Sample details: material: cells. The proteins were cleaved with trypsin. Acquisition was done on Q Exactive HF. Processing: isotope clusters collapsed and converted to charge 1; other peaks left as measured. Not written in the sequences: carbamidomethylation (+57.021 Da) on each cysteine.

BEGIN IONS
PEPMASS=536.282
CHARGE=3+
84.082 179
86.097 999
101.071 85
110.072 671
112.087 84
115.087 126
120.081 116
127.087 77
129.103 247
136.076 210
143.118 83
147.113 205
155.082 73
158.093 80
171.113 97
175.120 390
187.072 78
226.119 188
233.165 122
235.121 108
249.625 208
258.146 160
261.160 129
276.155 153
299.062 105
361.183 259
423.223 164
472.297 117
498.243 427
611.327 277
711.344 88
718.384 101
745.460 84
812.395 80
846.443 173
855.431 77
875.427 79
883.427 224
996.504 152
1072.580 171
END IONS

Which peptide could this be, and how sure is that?
AAERPDATALLHGER
Conf.: secure
Runners-up: none found

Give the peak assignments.
86.10 [imm(L/I)], 110.07 [imm(H)], 112.09 [imm(R-NH3)], 115.09 [a2], 158.09 [y1-NH3], 175.12 [y1], 187.07 [DA internal], 249.63 [y4++], 361.18 [y3], 498.24 [y4], 611.33 [y5], 711.34 [b7], 812.40 [b8], 855.43 [a9], 883.43 [b9], 996.50 [b10]

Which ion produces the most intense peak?
Peak m/z 86.097 -> imm(L/I): the immonium ion of leucine or isoleucine.

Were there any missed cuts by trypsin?
No site was missed.

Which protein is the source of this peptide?
Tyrocidine synthase 3 (tycC4, A0ABY3ZBR4), residues 12 to 26.

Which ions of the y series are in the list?
y1, y3, y4 and y5.